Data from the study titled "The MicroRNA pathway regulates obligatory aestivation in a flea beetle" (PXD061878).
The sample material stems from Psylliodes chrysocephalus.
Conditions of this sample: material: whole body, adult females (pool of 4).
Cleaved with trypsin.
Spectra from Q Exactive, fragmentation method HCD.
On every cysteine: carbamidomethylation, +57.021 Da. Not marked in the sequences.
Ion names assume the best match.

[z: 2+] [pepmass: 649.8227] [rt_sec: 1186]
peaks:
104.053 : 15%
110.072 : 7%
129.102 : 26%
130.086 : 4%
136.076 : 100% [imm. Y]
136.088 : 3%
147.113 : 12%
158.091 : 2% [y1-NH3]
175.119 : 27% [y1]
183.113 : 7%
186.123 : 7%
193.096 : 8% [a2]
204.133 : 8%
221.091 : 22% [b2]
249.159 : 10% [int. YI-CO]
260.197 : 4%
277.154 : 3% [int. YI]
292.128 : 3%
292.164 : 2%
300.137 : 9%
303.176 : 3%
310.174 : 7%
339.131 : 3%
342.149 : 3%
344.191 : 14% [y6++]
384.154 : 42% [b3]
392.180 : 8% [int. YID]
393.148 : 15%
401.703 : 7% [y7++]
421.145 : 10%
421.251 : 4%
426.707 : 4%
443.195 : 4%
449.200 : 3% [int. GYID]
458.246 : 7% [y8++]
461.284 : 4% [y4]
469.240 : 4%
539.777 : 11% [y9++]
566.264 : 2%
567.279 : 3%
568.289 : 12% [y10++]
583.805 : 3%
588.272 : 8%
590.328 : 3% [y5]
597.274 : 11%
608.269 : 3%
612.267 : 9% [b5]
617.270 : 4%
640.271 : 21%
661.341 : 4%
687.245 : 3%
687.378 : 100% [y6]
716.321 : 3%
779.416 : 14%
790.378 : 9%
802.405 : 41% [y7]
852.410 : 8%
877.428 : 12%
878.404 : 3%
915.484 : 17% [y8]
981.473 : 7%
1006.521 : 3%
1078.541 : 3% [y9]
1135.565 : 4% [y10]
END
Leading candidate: YGYIDPEGTKR
Reliability: confident
PTMs: none
Chemical formula: C58H87N15O19
Monoisotopic mass: 1297.6303 Da
Explained intensity: 61%
Backbone bonds with an ion: 8 of 10
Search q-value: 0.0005
Species: Psylliodes chrysocephalus
Observed mass: 1297.631 Da